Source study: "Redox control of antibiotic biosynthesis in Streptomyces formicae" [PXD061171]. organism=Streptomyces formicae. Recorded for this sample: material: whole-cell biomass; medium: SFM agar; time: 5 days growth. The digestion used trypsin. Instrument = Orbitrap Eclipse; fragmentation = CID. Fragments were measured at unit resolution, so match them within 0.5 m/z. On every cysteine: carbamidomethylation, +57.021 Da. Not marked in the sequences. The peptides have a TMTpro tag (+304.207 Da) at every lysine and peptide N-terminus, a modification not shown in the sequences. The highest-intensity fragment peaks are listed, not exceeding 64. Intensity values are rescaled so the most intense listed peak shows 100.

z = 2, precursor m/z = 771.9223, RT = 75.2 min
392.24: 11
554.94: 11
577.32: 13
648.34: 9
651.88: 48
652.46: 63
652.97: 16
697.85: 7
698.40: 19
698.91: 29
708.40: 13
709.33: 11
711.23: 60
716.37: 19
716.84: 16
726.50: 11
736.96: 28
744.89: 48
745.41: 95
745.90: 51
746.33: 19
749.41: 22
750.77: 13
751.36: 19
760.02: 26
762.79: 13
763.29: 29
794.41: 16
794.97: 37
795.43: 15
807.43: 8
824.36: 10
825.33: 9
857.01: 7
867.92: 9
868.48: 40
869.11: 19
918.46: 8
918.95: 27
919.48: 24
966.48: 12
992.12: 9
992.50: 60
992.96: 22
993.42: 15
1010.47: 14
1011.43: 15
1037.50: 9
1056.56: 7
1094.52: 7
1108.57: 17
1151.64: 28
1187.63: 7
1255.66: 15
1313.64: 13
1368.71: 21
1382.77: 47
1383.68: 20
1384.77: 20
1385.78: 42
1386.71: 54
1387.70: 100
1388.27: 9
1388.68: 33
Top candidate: SGQANFQAFLR
Confidence: 99%
Molecular formula: C63[13C]7H108N18[15N]2O19
Precursor error: +1.6 ppm
Share of listed intensity explained: 16%
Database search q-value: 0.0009
Observed mass: 1541.830 Da
Order not fixed by the main ion series: N5-Q7
Assignments: {"b(5)-NH3": 745.41, "y(10)": 1151.64, "b(10)": 1368.71, "b(8)": 1108.57, "b(9)": 1255.66, "p-H2O²⁺": 762.79, "b(3)": 577.32, "y(8)": 966.48, "b(1)": 392.24, "b(7)": 1037.50, "b(4)": 648.34, "y(9)": 1094.52}